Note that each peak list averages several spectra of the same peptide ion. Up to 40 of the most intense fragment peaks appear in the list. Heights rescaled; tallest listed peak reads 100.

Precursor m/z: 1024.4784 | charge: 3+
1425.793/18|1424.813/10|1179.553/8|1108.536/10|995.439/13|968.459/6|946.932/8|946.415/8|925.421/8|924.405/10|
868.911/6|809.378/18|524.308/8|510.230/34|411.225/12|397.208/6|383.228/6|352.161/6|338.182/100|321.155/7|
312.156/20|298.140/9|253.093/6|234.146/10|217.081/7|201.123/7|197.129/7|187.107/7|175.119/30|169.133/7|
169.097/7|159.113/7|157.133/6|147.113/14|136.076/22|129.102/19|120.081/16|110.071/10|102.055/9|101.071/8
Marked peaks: 338.18 (y2), 510.23 (y4), 175.12 (y1), 136.08 (immonium Y), 809.38 (y7), 995.44 (y9), 924.41 (y8), 1108.54 (y10), 298.14 (b3-18), 102.06 (immonium E), 101.07 (immonium Q), 1179.55 (y11), 925.42 (y8 M+1), 321.16 (y2-17), 187.11 (b2), 169.10 (b2-18), 217.08 (internal SE), 159.11 (a2)
Candidates:
1. VSEQGVGELTASTPLQEQAIADALDGDYR plus a potassium ion in place of a proton (+37.956 Da), site not determined [0.90]
Source protein: Uncharacterized protein YfeY (yfeY, P76537) | Location: 41-69

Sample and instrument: The sample originates from Escherichia coli. Acquired with HCD fragmentation.